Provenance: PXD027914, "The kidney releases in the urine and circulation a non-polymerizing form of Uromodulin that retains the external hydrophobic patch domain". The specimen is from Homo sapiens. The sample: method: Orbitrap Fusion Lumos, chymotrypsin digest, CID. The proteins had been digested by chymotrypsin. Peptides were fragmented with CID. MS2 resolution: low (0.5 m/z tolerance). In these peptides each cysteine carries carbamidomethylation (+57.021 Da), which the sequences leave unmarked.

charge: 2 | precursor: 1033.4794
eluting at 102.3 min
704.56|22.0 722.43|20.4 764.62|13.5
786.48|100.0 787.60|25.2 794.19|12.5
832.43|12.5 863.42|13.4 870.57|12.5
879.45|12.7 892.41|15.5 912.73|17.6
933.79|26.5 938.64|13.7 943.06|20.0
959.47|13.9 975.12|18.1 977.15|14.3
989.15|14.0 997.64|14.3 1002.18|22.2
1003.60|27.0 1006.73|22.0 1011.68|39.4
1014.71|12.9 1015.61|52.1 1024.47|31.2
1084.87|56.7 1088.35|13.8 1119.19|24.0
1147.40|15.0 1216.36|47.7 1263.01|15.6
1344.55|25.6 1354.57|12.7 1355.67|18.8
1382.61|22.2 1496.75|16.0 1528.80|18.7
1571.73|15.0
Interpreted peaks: 1024.47 p-H2O++, 1344.55 y11, 1382.61 b12, 704.56 b7-H2O, 722.43 b7, 943.06 b17++, 1496.75 b13, 938.64 b9, 870.57 y7
Peptide: AHSILTVSEEEWNTGETY
Chance of being right: 85%
Modifications: none; Chemical formula: C90H132N22O34; Monoisotopic mass: 2064.9276 Da; Mass error: +8.0 ppm; Explained intensity: 20%; Bonds covered: 6 of 17; Measured neutral mass: 2064.944 Da